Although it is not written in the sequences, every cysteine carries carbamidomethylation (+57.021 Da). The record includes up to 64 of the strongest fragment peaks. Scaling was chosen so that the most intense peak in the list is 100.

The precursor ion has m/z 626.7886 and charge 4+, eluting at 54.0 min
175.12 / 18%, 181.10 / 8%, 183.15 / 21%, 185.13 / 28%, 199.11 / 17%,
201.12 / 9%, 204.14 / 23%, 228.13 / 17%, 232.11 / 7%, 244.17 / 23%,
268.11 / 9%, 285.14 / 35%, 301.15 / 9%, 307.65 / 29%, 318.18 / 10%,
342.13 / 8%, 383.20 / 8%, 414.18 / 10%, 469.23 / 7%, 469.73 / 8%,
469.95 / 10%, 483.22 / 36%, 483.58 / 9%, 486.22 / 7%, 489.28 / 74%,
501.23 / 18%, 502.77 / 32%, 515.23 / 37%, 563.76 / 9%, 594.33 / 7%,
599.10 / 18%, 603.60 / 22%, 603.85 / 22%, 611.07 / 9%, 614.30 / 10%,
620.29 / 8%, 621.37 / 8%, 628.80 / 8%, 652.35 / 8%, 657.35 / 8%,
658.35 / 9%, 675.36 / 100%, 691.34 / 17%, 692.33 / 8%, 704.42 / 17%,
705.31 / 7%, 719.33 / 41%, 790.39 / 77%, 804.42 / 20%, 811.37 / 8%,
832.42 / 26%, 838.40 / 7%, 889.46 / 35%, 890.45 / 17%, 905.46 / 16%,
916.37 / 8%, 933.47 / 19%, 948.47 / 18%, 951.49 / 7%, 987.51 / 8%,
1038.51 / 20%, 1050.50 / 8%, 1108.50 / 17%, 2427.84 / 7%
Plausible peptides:
* FHEHCSTKVPTMCVDWSNIR [90%]
Modified residues: only the fixed ones; Precursor mass error: +2.3 ppm; Share of listed intensity explained: 36%; Cleavages seen: 8 of 19; Source protein: RAF proto-oncogene serine/threonine-protein kinase (RAF1, P04049); Position in protein: 172-191; Protein's organism: Homo sapiens; Observed mass: 2503.125 Da; Stretches of unproven order: F1-H2, H4-V9, P10-C13, S17-I19
Assigned peaks:
| m/z | ion |
|---|---|
| 175.12 | y1 |
| 489.28 | y4 |
| 675.36 | y5 |
| 790.39 | y6 |
| 889.46 | y7 |
| 285.14 | b2 |
| 414.18 | b3 |
| 563.76 | b9^2 |
| 657.35 | y5-H2O |
| 1108.50 | b9-H2O |
| 719.33 | b12-H2O^2 |

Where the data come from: Organism of origin: Homo sapiens. Experimental condition: material: cultured colon cancer cells; method: Q Exactive LC-MS/MS. Proteolytic enzyme: trypsin. Peptides were fragmented with HCD.